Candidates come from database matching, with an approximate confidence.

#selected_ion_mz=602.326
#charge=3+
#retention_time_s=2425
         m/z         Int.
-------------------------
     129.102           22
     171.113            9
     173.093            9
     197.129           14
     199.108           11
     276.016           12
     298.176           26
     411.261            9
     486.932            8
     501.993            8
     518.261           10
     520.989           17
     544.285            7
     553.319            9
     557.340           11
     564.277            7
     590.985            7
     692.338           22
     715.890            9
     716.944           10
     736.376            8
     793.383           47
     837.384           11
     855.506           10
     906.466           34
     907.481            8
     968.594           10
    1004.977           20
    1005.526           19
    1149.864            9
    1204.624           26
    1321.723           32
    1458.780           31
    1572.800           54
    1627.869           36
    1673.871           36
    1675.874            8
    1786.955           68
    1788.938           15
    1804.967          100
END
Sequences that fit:
1. LRTSVIQGIHTDHNTL (prob. 99%)
Molecular formula: C77H129N25O25
Theoretical neutral mass: 1803.9591 Da
Explained intensity: 29%
Cleavages seen: 6 of 15
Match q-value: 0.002
Measured neutral mass: 1803.956 Da
Order taken from the database: L1-V5, I6-G8, H10-D12, N14-T15
Marked peaks: 557.340: b5, 837.384: y7, 855.506: b8, 968.594: b9, 1321.723: b12, 1458.780: b13, 1673.871: b15, 1804.967: p

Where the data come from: Source organism: Homo sapiens. Protease digestion: not performed.